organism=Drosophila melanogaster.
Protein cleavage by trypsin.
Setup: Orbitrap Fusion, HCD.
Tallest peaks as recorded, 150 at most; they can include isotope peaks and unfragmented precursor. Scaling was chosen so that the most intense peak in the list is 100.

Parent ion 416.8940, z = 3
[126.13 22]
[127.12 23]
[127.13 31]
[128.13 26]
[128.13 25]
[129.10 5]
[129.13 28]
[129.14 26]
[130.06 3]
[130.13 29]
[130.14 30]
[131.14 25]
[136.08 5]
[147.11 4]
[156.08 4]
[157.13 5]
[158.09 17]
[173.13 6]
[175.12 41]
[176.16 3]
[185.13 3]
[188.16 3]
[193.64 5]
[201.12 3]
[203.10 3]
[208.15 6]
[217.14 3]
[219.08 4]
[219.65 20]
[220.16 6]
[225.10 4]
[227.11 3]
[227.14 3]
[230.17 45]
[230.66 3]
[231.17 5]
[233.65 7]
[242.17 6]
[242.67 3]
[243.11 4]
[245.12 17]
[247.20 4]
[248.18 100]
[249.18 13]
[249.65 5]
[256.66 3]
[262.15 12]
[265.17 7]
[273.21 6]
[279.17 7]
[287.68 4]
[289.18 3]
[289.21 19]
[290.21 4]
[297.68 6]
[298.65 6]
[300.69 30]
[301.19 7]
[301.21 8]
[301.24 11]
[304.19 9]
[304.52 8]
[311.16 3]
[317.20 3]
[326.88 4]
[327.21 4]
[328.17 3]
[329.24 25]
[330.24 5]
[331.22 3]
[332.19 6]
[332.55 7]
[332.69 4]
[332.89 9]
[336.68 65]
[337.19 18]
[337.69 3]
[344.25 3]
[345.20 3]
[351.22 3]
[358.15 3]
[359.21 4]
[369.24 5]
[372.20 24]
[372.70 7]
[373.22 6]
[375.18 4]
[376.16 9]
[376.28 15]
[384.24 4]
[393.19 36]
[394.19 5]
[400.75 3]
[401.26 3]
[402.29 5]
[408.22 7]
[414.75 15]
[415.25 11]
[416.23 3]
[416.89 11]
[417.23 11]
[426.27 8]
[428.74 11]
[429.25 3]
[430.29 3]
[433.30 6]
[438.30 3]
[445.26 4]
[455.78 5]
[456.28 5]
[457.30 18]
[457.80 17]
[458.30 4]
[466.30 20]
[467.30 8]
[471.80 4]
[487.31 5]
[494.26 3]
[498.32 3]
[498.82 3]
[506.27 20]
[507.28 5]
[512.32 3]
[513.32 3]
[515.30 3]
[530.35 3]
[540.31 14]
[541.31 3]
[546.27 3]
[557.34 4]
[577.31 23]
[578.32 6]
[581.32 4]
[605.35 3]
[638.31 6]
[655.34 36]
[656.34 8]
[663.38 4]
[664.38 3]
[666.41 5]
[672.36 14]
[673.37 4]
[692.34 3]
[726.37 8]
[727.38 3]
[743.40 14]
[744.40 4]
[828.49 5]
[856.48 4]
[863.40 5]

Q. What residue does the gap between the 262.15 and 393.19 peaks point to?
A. Taking the difference yields 131.04, in agreement with methionine (M), residue mass 131.04.

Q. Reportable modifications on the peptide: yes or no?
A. Yes. What should be reported: a TMT 6/10/11-plex tag on the N-terminus.

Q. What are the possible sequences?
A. {"(+229.16)-RGNDAIMSR": 0.99}

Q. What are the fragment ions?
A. 175.12 -> y1, 262.15 -> y2, 393.19 -> y3, 506.27 -> y4, 577.31 -> y5, 692.34 -> y6, 863.40 -> y8, 193.64 -> b1++, 557.34 -> b3, 279.17 -> b3++, 672.36 -> b4, 336.68 -> b4++, 743.40 -> b5, 372.20 -> b5++, 856.48 -> b6, 428.74 -> b6++, 494.26 -> b7++, 158.09 -> y1-NH3, 245.12 -> y2-NH3, 375.18 -> y3-H2O, 376.16 -> y3-NH3, 426.27 -> b2-NH3, 540.31 -> b3-NH3, 655.34 -> b4-NH3, 328.17 -> b4-NH3++, 726.37 -> b5-NH3, 828.49 -> a6, 416.89 -> p+++, 157.13 -> int. AI-CO, 185.13 -> int. AI, 219.08 -> int. MS, 230.17 -> tag ion, 126.13 -> reporter, 127.12 -> reporter, 127.13 -> reporter, 128.13 -> reporter, 128.13 -> reporter, 129.13 -> reporter, 129.14 -> reporter, 130.13 -> reporter, 130.14 -> reporter, 131.14 -> reporter, 231.17 -> tag ion iso1, 337.19 -> b4++ iso1, 337.69 -> b4++ iso2, 372.70 -> b5++ iso1, 394.19 -> y3 iso1, 417.23 -> p+++ iso1, 429.25 -> b6++ iso1, 507.28 -> y4 iso1, 541.31 -> b3-NH3 iso1, 578.32 -> y5 iso1, 656.34 -> b4-NH3 iso1, 673.37 -> b4 iso1, 727.38 -> b5-NH3 iso1, 744.40 -> b5 iso1

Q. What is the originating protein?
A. Cytoplasmic aconitate hydratase (C7LA95), residues 756 to 764; the same sequence is also encoded elsewhere (other genes: 1).

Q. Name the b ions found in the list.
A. b1, b3, b4, b5, b6 and b7.

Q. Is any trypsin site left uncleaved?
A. Uncut after R1; total 1.